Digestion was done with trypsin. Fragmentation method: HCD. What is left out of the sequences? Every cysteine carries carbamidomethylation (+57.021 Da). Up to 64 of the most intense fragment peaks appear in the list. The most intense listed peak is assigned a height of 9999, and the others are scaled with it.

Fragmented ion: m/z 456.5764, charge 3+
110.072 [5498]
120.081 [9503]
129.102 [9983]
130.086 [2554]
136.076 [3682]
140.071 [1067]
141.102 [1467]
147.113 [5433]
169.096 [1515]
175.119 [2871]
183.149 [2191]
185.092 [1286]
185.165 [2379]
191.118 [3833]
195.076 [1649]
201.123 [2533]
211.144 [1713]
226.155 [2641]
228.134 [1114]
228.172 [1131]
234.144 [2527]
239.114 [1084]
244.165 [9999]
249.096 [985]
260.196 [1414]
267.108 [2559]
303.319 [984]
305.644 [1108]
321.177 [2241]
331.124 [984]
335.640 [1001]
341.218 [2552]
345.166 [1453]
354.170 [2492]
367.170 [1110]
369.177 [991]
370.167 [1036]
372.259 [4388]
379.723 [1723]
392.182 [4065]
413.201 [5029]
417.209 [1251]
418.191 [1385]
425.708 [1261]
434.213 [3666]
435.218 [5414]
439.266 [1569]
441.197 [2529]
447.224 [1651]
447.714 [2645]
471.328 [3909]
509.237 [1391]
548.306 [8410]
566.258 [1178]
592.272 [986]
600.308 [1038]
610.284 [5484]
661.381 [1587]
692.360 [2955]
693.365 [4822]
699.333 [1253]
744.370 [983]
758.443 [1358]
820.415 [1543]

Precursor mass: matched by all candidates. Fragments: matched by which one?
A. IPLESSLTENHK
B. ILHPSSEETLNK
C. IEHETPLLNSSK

Candidate C, IEHETPLLNSSK.

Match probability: 99%
Ion assignments:
  110.072 immonium H
  129.102 y1-H2O
  130.086 y1-NH3
  147.113 y1
  234.144 y2
  305.644 b5++
  321.177 y3
  341.218 internal LLN
  345.166 b6-H2O++
  354.170 b6++
  379.723 y7++
  417.209 y4-H2O
  418.191 y4-NH3
  435.218 y4
  509.237 b4
  548.306 y5
  592.272 b5-H2O
  610.284 b5
  661.381 y6
  758.443 y7
  820.415 b7